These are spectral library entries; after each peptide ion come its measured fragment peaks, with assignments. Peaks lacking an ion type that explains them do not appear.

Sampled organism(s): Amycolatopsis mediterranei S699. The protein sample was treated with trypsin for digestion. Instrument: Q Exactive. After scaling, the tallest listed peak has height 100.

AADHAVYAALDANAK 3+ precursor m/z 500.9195
110.0716 ... 15 = Imm-H
115.0868 ... 12 = a2
129.1022 ... 40 = y1-18
136.0756 ... 63 = Imm-Y
143.0813 ... 18 = b2
147.1126 ... 18 = y1
200.1386 ... 13 = y2-18
218.1498 ... 15 = y2
300.1550 ... 23 = int ALD
301.1136 ... 12 = int DAN
332.1931 ... 15 = y3
395.1641 ... 13 = b4
403.2300 ... 39 = y4
438.2118 ... 11 = a5
466.2028 ... 43 = b5
518.2559 ... 100 = y5
565.2711 ... 56 = b6
631.3397 ... 58 = y6
702.3781 ... 36 = y7
728.3348 ... 52 = b7
773.4050 ... 20 = y8
799.3721 ... 45 = b8
870.4117 ... 22 = b9
Match confidence: 99%

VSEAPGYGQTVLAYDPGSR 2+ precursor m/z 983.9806
288.1182 ... 6 = int SEA
298.1374 ... 5 = b3-18
316.1493 ... 7 = b3
387.1861 ... 5 = b4
416.2241 ... 100 = y4
531.2504 ... 6 = y5
694.3193 ... 5 = y6
765.3442 ... 6 = y7
782.3799 ... 4 = y15-17^2+
790.8920 ... 25 = y15^2+
878.4318 ... 15 = y8
977.4982 ... 4 = y9
1078.5543 ... 12 = y10
1263.6141 ... 17 = y12
1580.7461 ... 14 = y15
1581.7546 ... 15 = y15 iso1
Match confidence: 99%

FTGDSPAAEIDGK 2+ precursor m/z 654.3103
120.0809 ... 100 = Imm-F
129.1021 ... 35 = y1-18
159.0766 ... 7 = int TG
204.1344 ... 25 = y2
221.1282 ... 84 = a2
231.1127 ... 13 = b2-18
249.1228 ... 43 = b2
260.0879 ... 5 = int GDS
274.1030 ... 13 = int TGD
288.1340 ... 14 = b3-18
319.1601 ... 18 = y3
361.1368 ... 4 = int TGDS
369.1772 ... 12 = int PAAE
400.7108 ... 13 = y8^2+
421.1725 ... 9 = b4
432.2436 ... 19 = y4
482.2597 ... 9 = int PAAEI
508.2028 ... 4 = b5
561.2830 ... 16 = y5
597.2857 ... 12 = int PAAEID
632.3232 ... 20 = y6
703.3598 ... 12 = y7
782.3958 ... 3 = y8-18
800.4142 ... 79 = y8
887.4481 ... 39 = y9
1002.4712 ... 8 = y10
1059.4960 ... 73 = y11
1160.5352 ... 10 = y12
Match confidence: 99%